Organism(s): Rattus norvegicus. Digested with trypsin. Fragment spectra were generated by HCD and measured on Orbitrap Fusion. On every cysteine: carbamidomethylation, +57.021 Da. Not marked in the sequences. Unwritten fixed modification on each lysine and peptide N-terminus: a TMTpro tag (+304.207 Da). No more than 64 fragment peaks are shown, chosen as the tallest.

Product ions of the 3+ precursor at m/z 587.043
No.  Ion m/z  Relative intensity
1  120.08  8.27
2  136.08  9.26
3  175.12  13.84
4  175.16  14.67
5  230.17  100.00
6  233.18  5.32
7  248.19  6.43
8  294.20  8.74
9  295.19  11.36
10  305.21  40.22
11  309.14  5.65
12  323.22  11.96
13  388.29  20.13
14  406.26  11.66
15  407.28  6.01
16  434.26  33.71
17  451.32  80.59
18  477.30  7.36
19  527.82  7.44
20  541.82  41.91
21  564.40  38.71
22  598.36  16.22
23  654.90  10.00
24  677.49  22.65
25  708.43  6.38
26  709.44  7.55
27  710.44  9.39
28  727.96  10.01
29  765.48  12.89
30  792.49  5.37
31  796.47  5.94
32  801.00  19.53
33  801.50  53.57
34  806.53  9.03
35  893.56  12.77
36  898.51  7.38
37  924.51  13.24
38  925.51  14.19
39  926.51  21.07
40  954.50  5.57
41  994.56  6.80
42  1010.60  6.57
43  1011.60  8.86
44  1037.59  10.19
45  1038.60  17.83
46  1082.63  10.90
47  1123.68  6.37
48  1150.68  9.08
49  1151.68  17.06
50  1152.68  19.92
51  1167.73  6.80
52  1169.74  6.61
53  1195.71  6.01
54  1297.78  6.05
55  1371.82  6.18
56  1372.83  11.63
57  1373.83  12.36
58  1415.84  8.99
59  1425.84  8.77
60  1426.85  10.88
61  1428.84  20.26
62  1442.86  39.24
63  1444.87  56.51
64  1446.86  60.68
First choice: EKSEILK [0.95]
Mods: only the fixed ones | Molecular formula: C61[13C]21H142N12[15N]6O22 | Monoisotopic mass: 1758.1073 Da | Intensity explained: 30% | From protein: Nck-associated protein 1 (Nckap1, P55161) | Position in protein: 82-88 | Order taken from the database: none
Peak labels: y1 (451.32); b4^2 (541.82); whole tag (305.21); y2 (564.40); b1 (434.26); y3 (677.49); b5^2 (598.36); y5 (893.56); a1 (406.26); b4 (1082.63); b6^2 (654.90); y4 (806.53); b3^2 (477.30); b5 (1195.71)